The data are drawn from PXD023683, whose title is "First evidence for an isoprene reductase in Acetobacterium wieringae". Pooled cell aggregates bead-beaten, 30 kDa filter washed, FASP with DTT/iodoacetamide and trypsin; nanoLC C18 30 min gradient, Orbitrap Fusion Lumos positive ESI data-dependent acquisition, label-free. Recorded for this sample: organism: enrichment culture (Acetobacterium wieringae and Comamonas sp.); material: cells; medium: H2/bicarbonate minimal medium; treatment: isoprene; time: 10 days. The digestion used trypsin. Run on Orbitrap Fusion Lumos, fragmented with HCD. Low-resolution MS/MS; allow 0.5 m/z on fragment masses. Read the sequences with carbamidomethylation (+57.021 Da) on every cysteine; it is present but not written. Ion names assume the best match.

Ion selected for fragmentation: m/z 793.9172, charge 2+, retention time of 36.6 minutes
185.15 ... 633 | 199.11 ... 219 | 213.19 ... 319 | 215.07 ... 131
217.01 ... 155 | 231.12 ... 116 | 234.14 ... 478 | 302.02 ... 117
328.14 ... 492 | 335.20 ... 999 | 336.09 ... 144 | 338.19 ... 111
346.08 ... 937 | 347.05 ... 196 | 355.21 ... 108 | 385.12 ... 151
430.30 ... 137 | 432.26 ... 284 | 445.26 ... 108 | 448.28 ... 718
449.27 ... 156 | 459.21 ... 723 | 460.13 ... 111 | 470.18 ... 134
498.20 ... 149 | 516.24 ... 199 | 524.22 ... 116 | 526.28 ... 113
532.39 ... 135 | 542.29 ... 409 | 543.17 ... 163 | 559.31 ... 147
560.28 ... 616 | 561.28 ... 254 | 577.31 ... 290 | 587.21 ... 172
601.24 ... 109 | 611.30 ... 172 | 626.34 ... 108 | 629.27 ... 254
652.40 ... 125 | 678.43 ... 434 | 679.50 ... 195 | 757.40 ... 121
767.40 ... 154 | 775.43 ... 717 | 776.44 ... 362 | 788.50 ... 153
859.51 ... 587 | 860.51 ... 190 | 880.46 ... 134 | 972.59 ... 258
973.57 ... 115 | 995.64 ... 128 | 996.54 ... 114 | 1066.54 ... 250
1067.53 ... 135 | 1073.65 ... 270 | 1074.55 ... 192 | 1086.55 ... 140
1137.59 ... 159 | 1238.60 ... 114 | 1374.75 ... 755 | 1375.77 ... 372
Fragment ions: y(4) 432.26, y(7) +NLE 788.50, y(8) +A 859.51, y(8)²⁺ 430.30, y(9) +L 972.59, y(10) +T 1073.65, y(13) +GDE 1374.75, b(2) +VI 213.19, b(4) +GD 385.12, b(11)-H2O 1137.59, a(2) 185.15, y(8) isotope 860.51, y(9) isotope 973.57, y(10) isotope 1074.55, y(13) isotope 1375.77
Ranked matches: {"VIGDETLANLEADVK": "99%"}
Elemental formula: C68H115N17O26
Monoisotopic mass: 1585.8199 Da
Intensity explained: 27%
Backbone bonds with an ion: 7 of 14
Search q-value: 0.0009
Measured neutral mass: 1585.820 Da